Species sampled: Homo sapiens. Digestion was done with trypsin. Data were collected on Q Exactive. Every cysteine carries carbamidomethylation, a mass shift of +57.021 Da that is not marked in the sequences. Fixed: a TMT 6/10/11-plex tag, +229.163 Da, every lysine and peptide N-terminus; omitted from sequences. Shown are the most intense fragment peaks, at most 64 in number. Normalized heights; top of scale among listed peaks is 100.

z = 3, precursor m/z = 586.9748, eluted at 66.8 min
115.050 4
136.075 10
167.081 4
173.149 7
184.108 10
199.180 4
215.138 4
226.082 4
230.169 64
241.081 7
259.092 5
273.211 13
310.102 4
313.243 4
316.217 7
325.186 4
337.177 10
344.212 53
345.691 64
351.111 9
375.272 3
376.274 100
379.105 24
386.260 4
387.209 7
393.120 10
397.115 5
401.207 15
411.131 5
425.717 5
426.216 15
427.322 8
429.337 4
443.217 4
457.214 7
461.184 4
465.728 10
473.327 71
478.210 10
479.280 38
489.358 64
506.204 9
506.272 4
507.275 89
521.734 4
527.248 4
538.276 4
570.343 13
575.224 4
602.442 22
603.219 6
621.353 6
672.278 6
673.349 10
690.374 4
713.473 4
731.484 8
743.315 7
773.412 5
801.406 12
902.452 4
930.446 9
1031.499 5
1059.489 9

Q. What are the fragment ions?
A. 376.274 y1 +K, 489.358 y2 +I, 602.442 y3 +L, 731.484 y4 +E, 344.212 b1 +N, 507.275 b2 +Y, 713.473 y4-H2O, 673.349 b4-H3PO4, 801.406 b5-H3PO4, 930.446 b6-H3PO4, 1059.489 b7-H3PO4, 316.217 a1, 479.280 a2, 241.081 internal EE-H2O, 259.092 internal EE, 136.075 Y immonium, 230.169 tag ion

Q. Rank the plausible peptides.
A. NYPS(+79.97)QEELIK, near certain, 99%

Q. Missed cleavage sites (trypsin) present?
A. No missed sites.

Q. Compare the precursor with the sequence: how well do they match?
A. Error in ppm: +1.1 (calculated m/z 586.9742).